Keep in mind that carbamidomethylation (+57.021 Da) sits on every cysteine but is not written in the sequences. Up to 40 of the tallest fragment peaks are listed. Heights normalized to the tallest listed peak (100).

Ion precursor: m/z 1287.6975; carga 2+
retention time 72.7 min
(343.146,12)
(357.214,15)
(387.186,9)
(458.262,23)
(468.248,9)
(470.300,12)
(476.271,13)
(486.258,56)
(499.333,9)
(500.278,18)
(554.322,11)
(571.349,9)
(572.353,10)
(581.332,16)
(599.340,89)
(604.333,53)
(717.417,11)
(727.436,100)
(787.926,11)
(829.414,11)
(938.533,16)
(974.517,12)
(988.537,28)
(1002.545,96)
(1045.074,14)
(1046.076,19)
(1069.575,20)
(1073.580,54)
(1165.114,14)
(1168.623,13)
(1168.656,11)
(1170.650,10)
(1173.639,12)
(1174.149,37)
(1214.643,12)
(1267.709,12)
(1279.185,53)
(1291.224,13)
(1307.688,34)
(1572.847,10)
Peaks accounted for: no ion series assigned
Rank 1: no reliable match
Observed mass: 2573.380 Da

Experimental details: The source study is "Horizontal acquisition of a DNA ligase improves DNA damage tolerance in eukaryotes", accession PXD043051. Organism(s): Adineta vaga. Recorded for this sample: material: whole animal soluble protein extract. Digestion of the proteins employed trypsin. Mass spectrometer used: timsTOF Pro.